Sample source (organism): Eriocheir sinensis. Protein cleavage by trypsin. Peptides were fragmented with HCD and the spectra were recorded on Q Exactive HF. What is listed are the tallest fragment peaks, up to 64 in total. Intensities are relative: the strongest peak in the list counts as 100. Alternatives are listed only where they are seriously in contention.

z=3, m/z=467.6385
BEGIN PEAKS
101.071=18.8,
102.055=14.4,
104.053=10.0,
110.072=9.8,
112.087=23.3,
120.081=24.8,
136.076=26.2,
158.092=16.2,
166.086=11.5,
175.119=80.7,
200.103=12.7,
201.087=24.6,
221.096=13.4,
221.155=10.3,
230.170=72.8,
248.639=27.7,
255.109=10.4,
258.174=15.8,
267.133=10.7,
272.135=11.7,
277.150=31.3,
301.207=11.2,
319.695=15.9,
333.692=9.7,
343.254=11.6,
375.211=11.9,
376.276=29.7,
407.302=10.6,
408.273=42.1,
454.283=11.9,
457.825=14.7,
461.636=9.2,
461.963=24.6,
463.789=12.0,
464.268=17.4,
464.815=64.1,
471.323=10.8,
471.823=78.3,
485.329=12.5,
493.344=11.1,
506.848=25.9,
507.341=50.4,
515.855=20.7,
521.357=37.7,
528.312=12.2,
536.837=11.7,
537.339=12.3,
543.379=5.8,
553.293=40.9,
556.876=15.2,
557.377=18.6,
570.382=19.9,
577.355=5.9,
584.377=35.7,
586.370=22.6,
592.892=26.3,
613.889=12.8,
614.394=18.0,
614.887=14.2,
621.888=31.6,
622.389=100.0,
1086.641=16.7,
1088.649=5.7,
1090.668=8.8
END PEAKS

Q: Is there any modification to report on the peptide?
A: Yes, record a TMT 6/10/11-plex tag on the N-terminus and a TMT 6/10/11-plex tag on K2.

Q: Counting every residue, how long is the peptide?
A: 8 residues long.

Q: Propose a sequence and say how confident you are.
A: [+229.1629]-VK[+229.1629]ELLANR
Reliability: very strong, 98%
Other candidates: nothing close

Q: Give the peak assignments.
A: y1+ +R 175.119 | y5+ 586.370 | y7++ +K[+229.1629]E 536.837 | b3++ +[+229.1629]-VK[+229.1629]E 408.273 | b4++ +L 464.815 | b5++ +L 521.357 | b6++ +A 556.876 | y1-NH3+ 158.092 | y2-NH3+ 272.135 | prec-H2O+++ 461.636 | prec-NH3+++ 461.963 | imm. E 102.055 | imm. R-NH3 112.087 | whole tag 230.170 | y7++ isotope 537.339 | b6++ isotope 557.377